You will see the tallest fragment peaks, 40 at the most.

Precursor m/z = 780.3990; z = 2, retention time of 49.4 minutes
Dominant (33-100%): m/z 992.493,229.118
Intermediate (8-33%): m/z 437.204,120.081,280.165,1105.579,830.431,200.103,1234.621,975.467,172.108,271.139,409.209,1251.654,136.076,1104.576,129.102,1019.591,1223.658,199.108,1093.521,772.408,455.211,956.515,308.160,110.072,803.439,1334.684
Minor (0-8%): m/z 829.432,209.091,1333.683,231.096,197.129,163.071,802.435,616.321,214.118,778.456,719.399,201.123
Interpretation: EPVEIPRPFGFQSG
ID confidence: fairly confident
PTMs: none
Elemental formula: C72H106N18O21
Precursor error: +3.5 ppm
Bonds covered: 5 of 13
Peak identities: immonium F = 120.081 | y(2) = 163.071 | int. PV = 197.129 | a(2) = 199.108 | int. VE-CO = 201.123 | b(2)-H2O = 209.091 | int. VE = 229.118 | b(3)-H2O = 308.160 | b(4)-H2O = 437.204 | b(4) = 455.211 | b(7)-H2O = 803.439 | y(9)-NH3 = 975.467 | y(9) = 992.493 | b(10)-H2O = 1104.576 | y(10) = 1105.579 | y(11) = 1234.621 | b(11)-H2O = 1251.654 | y(12) = 1333.683 | y(12) isotope = 1334.684

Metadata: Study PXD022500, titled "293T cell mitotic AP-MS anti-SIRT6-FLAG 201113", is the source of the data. The sample was sourced from Homo sapiens. Sample details: strain: HEK293T; material: cells; treatment: paclitaxel (mitotic arrest); time: mitosis; medium: DMEM with 10% fetal bovine serum; extract: anti-FLAG immunoprecipitation, in-gel digest. Proteolytic enzyme: trypsin. Instrument and fragmentation method: Q Exactive HF, HCD.